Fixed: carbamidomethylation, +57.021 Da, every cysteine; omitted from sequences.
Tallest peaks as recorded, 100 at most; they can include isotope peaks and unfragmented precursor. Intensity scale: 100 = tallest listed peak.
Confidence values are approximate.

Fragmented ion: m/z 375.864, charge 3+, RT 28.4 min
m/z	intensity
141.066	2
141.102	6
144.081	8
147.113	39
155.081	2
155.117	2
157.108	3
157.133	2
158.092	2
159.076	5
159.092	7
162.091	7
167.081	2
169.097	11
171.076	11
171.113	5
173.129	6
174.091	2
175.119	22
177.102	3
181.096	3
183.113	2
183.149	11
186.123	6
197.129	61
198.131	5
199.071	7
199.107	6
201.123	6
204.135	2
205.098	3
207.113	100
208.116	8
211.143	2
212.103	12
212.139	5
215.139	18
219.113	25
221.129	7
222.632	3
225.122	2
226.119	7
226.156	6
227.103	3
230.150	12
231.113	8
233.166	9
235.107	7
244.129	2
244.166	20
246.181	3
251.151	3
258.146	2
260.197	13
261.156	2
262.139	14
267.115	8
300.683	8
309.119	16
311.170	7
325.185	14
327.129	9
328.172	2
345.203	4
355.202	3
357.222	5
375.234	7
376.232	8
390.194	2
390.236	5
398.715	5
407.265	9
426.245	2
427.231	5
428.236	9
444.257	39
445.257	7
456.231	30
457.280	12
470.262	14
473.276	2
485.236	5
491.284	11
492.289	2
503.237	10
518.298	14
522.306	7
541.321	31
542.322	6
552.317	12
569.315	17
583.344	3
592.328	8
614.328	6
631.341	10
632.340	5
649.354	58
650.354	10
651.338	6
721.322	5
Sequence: EISFGTTKDK
Posterior probability: 99%
Modified residues: none
Theoretical neutral mass: 1124.5714 Da
Explained intensity: 20%
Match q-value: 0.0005
Taxon: Equus caballus
Annotated peaks: 147.113 y1, 262.139 y2, 390.236 y3, 491.284 y4, 592.328 y5, 649.354 y6, 325.185 y6^2, 398.715 y7^2, 244.129 y2-18, 473.276 y4-18, 631.341 y6-18, 225.122 b2-18, 215.139 a2, 492.289 y4 M+1, 632.340 y6-18 M+1, 650.354 y6 M+1

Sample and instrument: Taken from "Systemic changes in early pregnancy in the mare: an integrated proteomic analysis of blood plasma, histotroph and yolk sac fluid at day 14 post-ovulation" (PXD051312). Sample: Equus caballus. Plasma lysed in Na2CO3 with inhibitors, sonicated, urea/thiourea denatured, reduced (DTT), alkylated (iodoacetamide), Lys-C/trypsin digested, lipids precipitated with formic acid, desalted; processed in batches of 12; LC-MS/MS on Orbitrap (Exactive Plus / Exploris 480). The proteins underwent trypsin digestion. Fragmentation technique: HCD.